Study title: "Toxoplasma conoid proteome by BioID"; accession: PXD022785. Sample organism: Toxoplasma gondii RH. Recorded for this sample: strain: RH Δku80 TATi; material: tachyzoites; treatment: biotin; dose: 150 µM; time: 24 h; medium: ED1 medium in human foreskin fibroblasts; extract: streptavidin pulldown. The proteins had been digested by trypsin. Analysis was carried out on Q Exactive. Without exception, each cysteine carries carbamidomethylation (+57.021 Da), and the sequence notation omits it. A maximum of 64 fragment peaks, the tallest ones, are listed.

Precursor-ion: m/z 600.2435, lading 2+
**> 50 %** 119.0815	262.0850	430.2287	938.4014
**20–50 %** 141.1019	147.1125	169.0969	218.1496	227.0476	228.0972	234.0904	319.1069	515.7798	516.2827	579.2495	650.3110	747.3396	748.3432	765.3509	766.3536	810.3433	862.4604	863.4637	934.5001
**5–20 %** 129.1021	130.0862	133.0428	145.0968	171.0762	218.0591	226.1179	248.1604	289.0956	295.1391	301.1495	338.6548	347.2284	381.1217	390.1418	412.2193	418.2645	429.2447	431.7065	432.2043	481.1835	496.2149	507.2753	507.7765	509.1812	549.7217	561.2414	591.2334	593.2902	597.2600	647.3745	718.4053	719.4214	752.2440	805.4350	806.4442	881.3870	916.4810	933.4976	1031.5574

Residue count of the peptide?
11 residues long.

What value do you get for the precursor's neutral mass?
1198.472 Da; that is (m/z − 1.00728) times 2.

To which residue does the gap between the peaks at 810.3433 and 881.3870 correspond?
The match is alanine (A): gap 71.0437, residue mass 71.0371.

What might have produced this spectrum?
TCGACGYPN[+0.9840]AK 99%

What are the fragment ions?
147.1125 (y1), 218.1496 (y2), 430.2287 (y4), 593.2902 (y5), 650.3110 (y6), 810.3433 (y7), 881.3870 (y8), 938.4014 (y9), 549.7217 (y10²⁺), 262.0850 (b2), 319.1069 (b3), 390.1418 (b4), 129.1021 (y1-H2O), 130.0862 (y1-NH3), 412.2193 (y4-H2O), 752.2440 (b7-H2O), 234.0904 (a2), 591.2334 (prec-H2O²⁺), 289.0956 (int CGA), 381.1217 (int CGY), 133.0428 (imm(C(cam)))

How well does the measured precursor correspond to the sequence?
The theoretical value, m/z 600.2446, yields a relative error of -1.9 ppm.

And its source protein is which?
Ribosomal protein L37 (BN1205_092280, B9PNJ9), residues 36 to 46.

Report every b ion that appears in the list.
b2, b3 and b4.

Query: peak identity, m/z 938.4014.
m/z 938.4014: y9, the last 9 residues (GACGYPNAK), charge 1+.